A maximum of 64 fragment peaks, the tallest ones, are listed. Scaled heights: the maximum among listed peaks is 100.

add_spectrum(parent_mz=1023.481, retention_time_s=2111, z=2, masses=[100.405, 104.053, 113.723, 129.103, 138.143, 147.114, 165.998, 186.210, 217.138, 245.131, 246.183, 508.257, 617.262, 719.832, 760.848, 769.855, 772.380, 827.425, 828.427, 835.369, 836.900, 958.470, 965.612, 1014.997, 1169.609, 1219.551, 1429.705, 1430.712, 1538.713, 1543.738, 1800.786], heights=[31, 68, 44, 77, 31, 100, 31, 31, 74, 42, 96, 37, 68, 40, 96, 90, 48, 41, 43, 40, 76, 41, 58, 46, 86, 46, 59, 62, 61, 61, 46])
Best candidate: MIEENPAYRDFATMMVK
Estimated confidence: high
Modifications: none; Elemental formula: C89H140N22O27S3; Theoretical neutral mass: 2044.9420 Da; Bonds covered: 9 of 16; From protein: Formate--tetrahydrofolate ligase (fhs, A0A1M6DXT7); Location: 501-517; Order taken from the database: M1-I2, P6-D10, F11-T13
Ion assignments: 104.053 = Imm-M | 129.103 = y1-18 | 147.114 = y1 | 217.138 = a2 | 245.131 = b2 | 246.183 = y2 | 508.257 = y4 | 617.262 = b5 | 760.848 = b13-18^2+ | 769.855 = b13^2+ | 772.380 = y13^2+ | 827.425 = y7 | 828.427 = y7 isotope | 835.369 = b14^2+ | 836.900 = y14^2+ | 1219.551 = b10 | 1429.705 = y12 | 1430.712 = y12 isotope | 1538.713 = b13 | 1543.738 = y13 | 1800.786 = b15

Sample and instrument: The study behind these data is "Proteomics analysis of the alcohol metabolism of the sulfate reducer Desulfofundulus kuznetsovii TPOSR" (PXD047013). The origin of the sample is Desulfofundulus sp. TPOSR. Sample details: strain: TPOSR (DSM 110707); genome: GCF_011393055.1; material: cells; treatment: lactate (20 mM) as electron donor; time: mid-exponential phase. Protease used: trypsin. Setup: Orbitrap Exploris 480, HCD.